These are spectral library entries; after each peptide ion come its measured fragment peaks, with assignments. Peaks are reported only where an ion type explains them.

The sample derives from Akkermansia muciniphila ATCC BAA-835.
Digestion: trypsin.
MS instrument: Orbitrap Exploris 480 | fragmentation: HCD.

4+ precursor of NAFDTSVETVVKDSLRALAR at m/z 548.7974
120.081; 528 imm F / 158.092; 610 a2 / 186.087; 333 b2 / 189.087; 86 int TS / 235.108; 95 int FD-CO / 263.103; 176 int FD / 333.156; 112 b3 / 393.751; 176 y7++
443.605; 82 y12+++ / 486.615; 71 y13+++ / 515.313; 137 y9++ / 519.643; 126 y14+++ / 564.845; 355 y10++ / 582.335; 320 y16+++ / 614.380; 266 y11++ / 620.677; 292 y17+++
664.903; 571 y12++ / 669.703; 185 y18+++ / 720.422; 119 y13-H2O++ / 720.916; 138 y13-NH3++ / 729.425; 999 y13++ / 778.960; 399 y14++ / 822.476; 451 y15++ / 872.999; 320 y16++
922.003; 86 y17-NH3++ / 930.512; 216 y17++
Estimated confidence: secure, 99%

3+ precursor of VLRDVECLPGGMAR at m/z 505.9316
104.053; 55 imm M / 175.119; 316 y1 / 189.105; 100 y3++ / 260.107; 91 int GMA / 294.650; 469 y6++ / 408.209; 115 b7++ / 434.216; 73 y4 / 491.238; 461 y5
588.292; 999 y6 / 712.398; 172 b6 / 815.410; 522 b7 / 900.495; 209 a8 / 928.495; 186 b8
Estimated confidence: secure, 99%

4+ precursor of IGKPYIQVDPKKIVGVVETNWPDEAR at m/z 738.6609
136.076; 71 imm Y / 159.092; 351 imm W / 175.119; 61 y1 / 186.124; 207 int GK / 213.159; 59 int IV / 246.156; 85 y2 / 261.124; 55 int PY / 294.143; 150 y5++
299.208; 63 b3 / 375.200; 117 y3 / 387.183; 57 y6++ / 490.223; 74 y4 / 587.279; 999 y5 / 672.411; 66 b6 / 734.402; 55 parent-NH3++++ / 734.655; 53 parent-NH3++++ 13C
773.359; 242 y6 / 800.467; 61 b7 / 868.534; 67 b16++ / 887.404; 162 y7 / 918.064; 61 b17++ / 988.443; 127 y8 / 1014.564; 212 b9 / 1090.139; 101 b20++
1117.482; 114 y9
Estimated confidence: probable, 90%

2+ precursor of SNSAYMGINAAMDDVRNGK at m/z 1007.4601
129.102; 264 y1-H2O / 136.076; 373 imm Y / 289.114; 190 b3 / 342.141; 347 b4-H2O / 360.151; 223 b4 / 505.204; 162 b5-H2O / 523.215; 229 b5 / 573.347; 444 y5
688.376; 265 y6 / 746.357; 165 y14++ / 803.398; 180 y7 / 827.890; 205 y15++ / 934.442; 351 y8 / 1005.480; 428 y9 / 1076.517; 387 y10 / 1190.560; 998 y11
1303.644; 267 y12 / 1360.665; 999 y13 / 1491.705; 447 y14 / 1654.781; 166 y15
Estimated confidence: secure, 99%